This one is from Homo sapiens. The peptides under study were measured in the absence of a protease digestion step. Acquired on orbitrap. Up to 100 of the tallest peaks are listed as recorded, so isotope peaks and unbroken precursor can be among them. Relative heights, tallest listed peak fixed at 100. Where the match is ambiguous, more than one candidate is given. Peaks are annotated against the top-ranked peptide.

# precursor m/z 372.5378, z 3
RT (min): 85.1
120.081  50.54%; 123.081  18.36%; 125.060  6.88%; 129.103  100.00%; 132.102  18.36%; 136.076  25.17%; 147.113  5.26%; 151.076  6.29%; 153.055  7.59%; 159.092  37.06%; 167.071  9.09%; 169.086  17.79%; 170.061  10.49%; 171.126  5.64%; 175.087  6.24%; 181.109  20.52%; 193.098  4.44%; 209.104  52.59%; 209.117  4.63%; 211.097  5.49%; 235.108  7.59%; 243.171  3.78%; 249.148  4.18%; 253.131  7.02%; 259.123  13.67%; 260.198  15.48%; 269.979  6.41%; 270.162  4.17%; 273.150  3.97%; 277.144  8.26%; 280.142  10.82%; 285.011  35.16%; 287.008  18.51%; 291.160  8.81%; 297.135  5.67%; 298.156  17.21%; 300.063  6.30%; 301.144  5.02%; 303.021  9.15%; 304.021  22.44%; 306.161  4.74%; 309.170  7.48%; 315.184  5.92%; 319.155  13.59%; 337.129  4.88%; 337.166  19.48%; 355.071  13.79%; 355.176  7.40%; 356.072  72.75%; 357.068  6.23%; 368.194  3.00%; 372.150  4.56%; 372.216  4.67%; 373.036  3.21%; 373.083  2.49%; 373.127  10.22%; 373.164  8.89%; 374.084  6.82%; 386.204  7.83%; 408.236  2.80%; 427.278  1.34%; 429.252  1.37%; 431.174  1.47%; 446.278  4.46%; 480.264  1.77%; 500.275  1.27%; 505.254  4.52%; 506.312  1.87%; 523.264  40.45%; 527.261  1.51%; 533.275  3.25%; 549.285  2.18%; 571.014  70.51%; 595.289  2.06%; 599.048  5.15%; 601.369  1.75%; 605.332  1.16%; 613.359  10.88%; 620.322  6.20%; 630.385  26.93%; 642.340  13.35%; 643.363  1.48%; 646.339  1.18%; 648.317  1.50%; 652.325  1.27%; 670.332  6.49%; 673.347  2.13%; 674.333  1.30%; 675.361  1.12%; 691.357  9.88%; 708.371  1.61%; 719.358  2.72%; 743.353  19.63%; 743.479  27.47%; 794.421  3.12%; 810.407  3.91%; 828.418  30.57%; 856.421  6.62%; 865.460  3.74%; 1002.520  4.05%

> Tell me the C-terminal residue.
Leucine or isoleucine [L/I].

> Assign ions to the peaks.
209.104 is b2, 120.081 is imm. F, 523.264 is b5, 159.092 is imm. W, 828.418 is a7, 181.109 is a2, 132.102 is y1, 260.198 is y2, 642.340 is a6, 280.142 is b3, 386.204 is int. AAKD, 253.131 is b5-H2O 2+, 856.421 is b7, 670.332 is b6, 505.254 is b5-H2O, 446.278 is y3, 243.171 is y2-NH3, 408.236 is b4, 708.371 is y5, 429.252 is y3-NH3, 652.325 is b6-H2O

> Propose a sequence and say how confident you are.
HAAKDFWKL
ID confidence: 99%

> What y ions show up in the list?
y1, y2, y3 and y5.

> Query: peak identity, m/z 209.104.
The ion b2 accounts for m/z 209.104: the first 2 residues (HA), charge 1+.

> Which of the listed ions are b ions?
b2, b3, b4, b5, b6 and b7.

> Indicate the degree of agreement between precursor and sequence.
Theory gives m/z 372.5381; the error is then -0.7 ppm.